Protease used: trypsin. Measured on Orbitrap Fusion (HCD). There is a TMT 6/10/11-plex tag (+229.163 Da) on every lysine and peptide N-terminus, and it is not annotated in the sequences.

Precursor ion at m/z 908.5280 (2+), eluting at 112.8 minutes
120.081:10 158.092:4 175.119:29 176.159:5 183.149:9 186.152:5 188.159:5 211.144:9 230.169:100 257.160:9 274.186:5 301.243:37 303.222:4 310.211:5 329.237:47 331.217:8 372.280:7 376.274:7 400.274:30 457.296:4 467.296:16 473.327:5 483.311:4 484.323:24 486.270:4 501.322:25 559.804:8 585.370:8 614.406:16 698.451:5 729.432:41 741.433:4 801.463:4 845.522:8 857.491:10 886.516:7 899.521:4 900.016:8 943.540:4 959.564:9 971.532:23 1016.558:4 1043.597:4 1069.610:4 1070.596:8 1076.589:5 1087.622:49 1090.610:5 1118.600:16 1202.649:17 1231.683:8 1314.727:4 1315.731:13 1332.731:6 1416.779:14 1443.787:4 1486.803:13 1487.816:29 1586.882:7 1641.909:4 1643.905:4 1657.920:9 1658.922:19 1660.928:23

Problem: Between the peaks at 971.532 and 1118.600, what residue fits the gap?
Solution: The gap amounts to 147.068; the matching residue is phenylalanine (F) at residue mass 147.068.

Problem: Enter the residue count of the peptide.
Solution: Peptide length = 14 residues.

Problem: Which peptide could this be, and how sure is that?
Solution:
- VATLDQNFLTPIVR - 0.99

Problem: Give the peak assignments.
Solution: imm(F) = 120.081, y1-17 = 158.092, y1 = 175.119, internal PI-28 = 183.149, internal PI = 211.144, tag ion = 230.169, y2-17 = 257.160, y2 = 274.186, a1 = 301.243, internal PIV = 310.211, b1 = 329.237, a2 = 372.280, b2 = 400.274, y4-17 = 467.296, a3 = 473.327, b3-18 = 483.311, y4 = 484.323, b3 = 501.322, y5 = 585.370, b4 = 614.406, y6 = 698.451, b5 = 729.432, y7 = 845.522, b6 = 857.491, precursor-18^2 = 899.521, precursor-17^2 = 900.016, a7 = 943.540, y8 = 959.564, b7 = 971.532, y9-18 = 1069.610, y9-17 = 1070.596, y9 = 1087.622, a8 = 1090.610, b8 = 1118.600, y10 = 1202.649, b9 = 1231.683, b10-18 = 1314.727, y11 = 1315.731, b10 = 1332.731, y12 = 1416.779, y13 = 1487.816

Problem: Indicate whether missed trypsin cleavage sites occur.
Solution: Missed sites: 0.

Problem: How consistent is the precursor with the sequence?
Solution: Using the theoretical m/z of 908.5301, one obtains an error of -2.4 ppm.